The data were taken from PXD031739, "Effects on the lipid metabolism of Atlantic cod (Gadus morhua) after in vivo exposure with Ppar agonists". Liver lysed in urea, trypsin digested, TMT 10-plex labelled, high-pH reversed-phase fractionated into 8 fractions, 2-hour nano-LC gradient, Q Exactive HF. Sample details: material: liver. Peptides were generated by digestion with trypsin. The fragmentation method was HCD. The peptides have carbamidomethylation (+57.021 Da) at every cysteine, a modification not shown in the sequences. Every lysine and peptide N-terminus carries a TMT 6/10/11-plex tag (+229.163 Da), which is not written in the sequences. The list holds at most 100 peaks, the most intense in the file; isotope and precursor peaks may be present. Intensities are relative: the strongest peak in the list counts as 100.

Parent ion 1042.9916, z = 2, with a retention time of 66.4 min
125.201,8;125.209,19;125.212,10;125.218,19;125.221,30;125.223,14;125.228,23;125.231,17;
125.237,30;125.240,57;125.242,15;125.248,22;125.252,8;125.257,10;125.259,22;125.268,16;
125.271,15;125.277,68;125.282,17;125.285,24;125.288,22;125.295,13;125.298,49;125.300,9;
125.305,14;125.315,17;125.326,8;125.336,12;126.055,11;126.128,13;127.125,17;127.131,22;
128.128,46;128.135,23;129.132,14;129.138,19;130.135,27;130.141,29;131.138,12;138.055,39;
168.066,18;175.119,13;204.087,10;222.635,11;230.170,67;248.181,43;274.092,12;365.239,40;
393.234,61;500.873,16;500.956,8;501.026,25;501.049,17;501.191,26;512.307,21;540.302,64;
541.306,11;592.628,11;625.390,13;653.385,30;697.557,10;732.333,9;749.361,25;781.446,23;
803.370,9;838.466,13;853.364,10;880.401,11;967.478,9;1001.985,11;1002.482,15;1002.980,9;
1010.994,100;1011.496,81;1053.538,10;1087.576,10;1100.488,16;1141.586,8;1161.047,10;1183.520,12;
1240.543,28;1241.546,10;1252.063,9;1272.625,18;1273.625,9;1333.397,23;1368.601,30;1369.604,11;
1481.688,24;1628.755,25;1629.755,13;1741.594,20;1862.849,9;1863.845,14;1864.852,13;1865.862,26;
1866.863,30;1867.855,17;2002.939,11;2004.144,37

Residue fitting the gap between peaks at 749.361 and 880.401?
A residue mass of 131.040, that of methionine (M), matches the observed gap of 131.040.

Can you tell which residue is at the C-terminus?
R = arginine.

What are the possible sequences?
YFIQGM(ox)GYMPSASMTR
Match confidence: 0.85
Close rivals: YFLQGM(ox)GYMPSASMTR - 0.10
Mass alone cannot separate the I and L versions.

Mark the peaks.
175.119 is y1, 749.361 is y7, 880.401 is y8, 1100.488 is y10, 393.234 is b1, 540.302 is b2, 653.385 is b3, 781.446 is b4, 838.466 is b5, 732.333 is y7-NH3, 1183.520 is y11-CH4SO, 1240.543 is y12-CH4SO, 1368.601 is y13-CH4SO, 1481.688 is y14-CH4SO, 1628.755 is y15-CH4SO, 1141.586 is b8-CH4SO, 1272.625 is b9-CH4SO, 365.239 is a1, 512.307 is a2, 625.390 is a3, 1010.994 is p-CH4SO++, 230.170 is tag ion, 126.128 is tag reporter, 127.125 is tag reporter, 127.131 is tag reporter, 128.128 is tag reporter, 128.135 is tag reporter, 129.132 is tag reporter, 129.138 is tag reporter, 130.135 is tag reporter, 130.141 is tag reporter, 131.138 is tag reporter, 541.306 is b2 M+1, 1011.496 is p-CH4SO++ M+1, 1241.546 is y12-CH4SO M+1, 1273.625 is b9-CH4SO M+1, 1369.604 is y13-CH4SO M+1, 1629.755 is y15-CH4SO M+1

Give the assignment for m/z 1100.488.
The peak at m/z 1100.488 comes from y10, that is, the last 10 residues (GYMPSASMTR), charge 1+.

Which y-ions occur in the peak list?
y1, y7, y8 and y10.